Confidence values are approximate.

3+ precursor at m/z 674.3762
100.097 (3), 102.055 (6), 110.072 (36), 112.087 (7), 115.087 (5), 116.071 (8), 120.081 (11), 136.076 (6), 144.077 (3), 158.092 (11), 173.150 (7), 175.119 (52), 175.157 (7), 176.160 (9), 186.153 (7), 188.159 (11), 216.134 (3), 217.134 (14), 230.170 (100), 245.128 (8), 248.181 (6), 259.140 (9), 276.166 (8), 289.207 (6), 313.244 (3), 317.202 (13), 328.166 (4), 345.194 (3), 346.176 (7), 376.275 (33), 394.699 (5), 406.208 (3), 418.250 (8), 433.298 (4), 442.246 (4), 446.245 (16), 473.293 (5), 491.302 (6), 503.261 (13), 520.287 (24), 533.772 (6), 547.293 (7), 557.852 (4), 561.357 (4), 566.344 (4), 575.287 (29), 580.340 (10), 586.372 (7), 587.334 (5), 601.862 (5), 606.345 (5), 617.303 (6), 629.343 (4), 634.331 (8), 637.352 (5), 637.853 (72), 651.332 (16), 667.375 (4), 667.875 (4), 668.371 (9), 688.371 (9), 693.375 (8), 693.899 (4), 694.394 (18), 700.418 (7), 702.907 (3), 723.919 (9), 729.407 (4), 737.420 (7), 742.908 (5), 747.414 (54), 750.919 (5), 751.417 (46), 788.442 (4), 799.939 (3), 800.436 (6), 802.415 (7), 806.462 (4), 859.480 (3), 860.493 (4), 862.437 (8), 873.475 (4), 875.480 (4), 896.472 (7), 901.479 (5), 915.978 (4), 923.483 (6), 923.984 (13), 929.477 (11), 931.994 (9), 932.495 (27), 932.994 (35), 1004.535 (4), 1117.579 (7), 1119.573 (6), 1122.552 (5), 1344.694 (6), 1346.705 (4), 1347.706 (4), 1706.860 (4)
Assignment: [+229.1629]-SEELNK[+229.1629]DLNPFTR (near certain)
Modifications: a TMT 6/10/11-plex tag on the N-terminus and a TMT 6/10/11-plex tag on K6
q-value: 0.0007
Protein: Threonylcarbamoyl-AMP synthase (Yrdc, Q3U5F4)
Location: 157-169
Taxon: Mus musculus
Order not shown by the fragments: none
Identified fragments: [(175.119, "y1"), (276.166, "y2"), (520.287, "y4"), (634.331, "y5"), (747.414, "y6"), (862.437, "y7"), (667.375, "y9++"), (723.919, "y10++"), (788.442, "y11++"), (317.202, "b1"), (446.245, "b2"), (575.287, "b3"), (688.371, "b4"), (802.415, "b5"), (580.340, "b6++"), (637.853, "b7++"), (694.394, "b8++"), (751.417, "b9++"), (799.939, "b10++"), (873.475, "b11++"), (158.092, "y1-NH3"), (259.140, "y2-NH3"), (406.208, "y3-NH3"), (503.261, "y4-NH3"), (617.303, "y5-NH3"), (729.407, "y6-H2O"), (629.343, "b7-NH3++"), (742.908, "b9-NH3++"), (289.207, "a1"), (418.250, "a2"), (547.293, "a3"), (668.371, "prec-H2O+++"), (217.134, "int(PF-CO)"), (245.128, "int(PF)"), (328.166, "int(PFT-H2O)"), (346.176, "int(PFT)"), (473.293, "int(K[+229.1629]D)"), (586.372, "int(K[+229.1629]DL)"), (587.334, "int(NK[+229.1629]D)"), (700.418, "int(LNK[+229.1629]D)"), (102.055, "Imm-E"), (112.087, "Imm-R-NH3"), (120.081, "Imm-F"), (230.170, "tag ion"), (667.875, "y9++ isotope"), (800.436, "b10++ isotope")]

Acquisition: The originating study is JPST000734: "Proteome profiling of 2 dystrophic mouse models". Material from Mus musculus was analysed. Conditions of this sample: strain: C57BL/6 background; material: tibialis anterior muscle; health: mixed: healthy and Duchenne muscular dystrophy models; multiplexed genotypes: wild type, mdx, mdx52 (3 mice each); fraction: IEF fraction 56. Proteins were proteolysed with trypsin. Fragmentation was carried out by HCD, with Q Exactive as the instrument.